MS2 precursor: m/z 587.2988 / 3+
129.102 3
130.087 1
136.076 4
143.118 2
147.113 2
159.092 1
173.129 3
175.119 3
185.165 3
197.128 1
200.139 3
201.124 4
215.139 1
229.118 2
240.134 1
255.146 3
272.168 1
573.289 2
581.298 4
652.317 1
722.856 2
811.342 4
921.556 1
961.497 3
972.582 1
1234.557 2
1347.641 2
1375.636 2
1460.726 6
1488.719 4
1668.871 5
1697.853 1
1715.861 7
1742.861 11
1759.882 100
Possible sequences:
* ITTDPNTNEGVLC(+57.02)VVK (prob. 0.70)
* something else (prob. 0.30)
Precursor neutral mass: 1758.875 Da
Peak identities:
147.113,y1
173.129,y3^2+
722.856,y13^2+
215.139,b2
129.102,y1-H2O
130.087,y1-NH3
197.128,b2-H2O
581.298,parent-H2O^3+
1759.882,parent

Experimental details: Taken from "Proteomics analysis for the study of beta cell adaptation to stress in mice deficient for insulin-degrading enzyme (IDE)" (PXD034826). The biological material was derived from Mus musculus. Conditions of this sample: strain: NOD; material: pancreatic islets. Digestion enzyme: trypsin. Acquisition instrument: timsTOF. Multiply charged fragments may be listed at their singly charged m/z, since the data were charge-deconvoluted.